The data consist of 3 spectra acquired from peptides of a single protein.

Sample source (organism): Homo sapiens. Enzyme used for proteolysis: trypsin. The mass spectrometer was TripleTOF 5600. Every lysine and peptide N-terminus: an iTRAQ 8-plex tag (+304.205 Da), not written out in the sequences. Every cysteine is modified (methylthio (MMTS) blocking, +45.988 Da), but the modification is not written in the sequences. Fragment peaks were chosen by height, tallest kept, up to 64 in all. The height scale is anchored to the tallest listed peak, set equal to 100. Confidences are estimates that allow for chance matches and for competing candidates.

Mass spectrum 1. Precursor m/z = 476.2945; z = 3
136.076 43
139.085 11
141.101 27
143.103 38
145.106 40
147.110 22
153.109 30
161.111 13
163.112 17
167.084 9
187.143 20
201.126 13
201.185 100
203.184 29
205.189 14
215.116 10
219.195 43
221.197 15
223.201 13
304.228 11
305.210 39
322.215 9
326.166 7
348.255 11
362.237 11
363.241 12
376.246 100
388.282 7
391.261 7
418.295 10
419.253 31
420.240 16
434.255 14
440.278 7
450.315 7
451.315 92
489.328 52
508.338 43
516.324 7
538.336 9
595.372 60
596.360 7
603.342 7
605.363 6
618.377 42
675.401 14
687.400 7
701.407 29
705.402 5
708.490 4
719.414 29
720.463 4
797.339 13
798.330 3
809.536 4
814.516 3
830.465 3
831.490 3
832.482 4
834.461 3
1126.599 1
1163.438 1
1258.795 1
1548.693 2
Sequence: AIETLSGK
Estimated probability: 99%
Annotated peaks: {"305.210": "intact tag", "348.255": "a1+", "376.246": "b1+", "451.315": "y1+", "489.328": "b2+", "508.338": "y2+", "595.372": "y3+", "618.377": "b3+", "701.407": "b4-H2O+", "719.414": "b4+"}

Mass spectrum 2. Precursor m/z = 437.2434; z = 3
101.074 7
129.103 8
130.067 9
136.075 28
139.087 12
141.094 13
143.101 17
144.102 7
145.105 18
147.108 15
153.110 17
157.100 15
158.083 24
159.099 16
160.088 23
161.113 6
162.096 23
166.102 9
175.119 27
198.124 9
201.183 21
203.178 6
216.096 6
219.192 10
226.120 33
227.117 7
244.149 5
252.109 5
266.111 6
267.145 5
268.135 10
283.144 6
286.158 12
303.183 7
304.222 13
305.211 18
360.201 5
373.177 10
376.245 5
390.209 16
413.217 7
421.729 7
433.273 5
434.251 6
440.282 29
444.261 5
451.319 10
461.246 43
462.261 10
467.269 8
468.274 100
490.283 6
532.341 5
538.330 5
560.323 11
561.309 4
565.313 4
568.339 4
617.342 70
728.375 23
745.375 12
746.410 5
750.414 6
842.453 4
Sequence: YPQGVASQR
Estimated probability: 99%
Annotated peaks: {"136.075": "imm. Y", "175.119": "y1+", "198.124": "PQ-CO internal", "226.120": "PQ internal", "283.144": "PQG internal", "303.183": "y2+", "305.211": "intact tag", "373.177": "y3-NH3+", "390.209": "y3+", "413.217": "y8-NH3++", "421.729": "y8++", "440.282": "a1+", "461.246": "y4+", "468.274": "b1+", "560.323": "y5+", "617.342": "y6+", "728.375": "y7-NH3+", "750.414": "b4+", "842.453": "y8+"}

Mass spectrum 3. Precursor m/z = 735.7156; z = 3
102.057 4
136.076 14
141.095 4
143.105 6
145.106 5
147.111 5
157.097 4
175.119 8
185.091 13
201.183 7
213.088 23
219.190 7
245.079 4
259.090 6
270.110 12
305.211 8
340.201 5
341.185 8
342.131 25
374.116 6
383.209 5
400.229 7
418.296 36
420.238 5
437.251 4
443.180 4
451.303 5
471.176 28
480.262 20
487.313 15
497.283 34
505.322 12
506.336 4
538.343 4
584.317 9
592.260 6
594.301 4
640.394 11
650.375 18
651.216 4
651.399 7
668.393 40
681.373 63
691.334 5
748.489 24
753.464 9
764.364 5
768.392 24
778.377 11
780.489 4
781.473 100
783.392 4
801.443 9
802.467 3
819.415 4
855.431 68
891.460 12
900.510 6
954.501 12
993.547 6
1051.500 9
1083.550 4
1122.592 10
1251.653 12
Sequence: ISYIPDEEVSSPSPPQR
Estimated probability: 99%
Annotated peaks: {"136.076": "imm. Y", "157.097": "SP-CO internal", "175.119": "y1+", "185.091": "SP internal", "213.088": "PD internal", "245.079": "DE internal", "259.090": "EE internal", "305.211": "intact tag", "341.185": "y6++", "342.131": "PDE internal", "374.116": "DEE internal", "383.209": "y3-NH3+", "400.229": "y3+", "418.296": "b1+", "471.176": "PDEE internal", "480.262": "y4-NH3+", "487.313": "b2-H2O+", "497.283": "y4+", "505.322": "b2+", "584.317": "y5+", "640.394": "a3+", "650.375": "b3-H2O+", "668.393": "b3+", "681.373": "y6+", "768.392": "y7+", "781.473": "b4+", "855.431": "y8+", "954.501": "y9+", "993.547": "b6+", "1083.550": "y10+", "1122.592": "b7+", "1251.653": "b8+"}

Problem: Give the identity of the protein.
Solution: Insulin-like growth factor 2 mRNA-binding protein 2 (IGF2BP2, Q9Y6M1).

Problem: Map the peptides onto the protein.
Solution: AIETLSGK (54-61), ISYIPDEEVSSPSPPQR (152-168), YPQGVASQR (589-597).

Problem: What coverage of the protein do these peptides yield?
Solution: 6% (34 of 599 residues).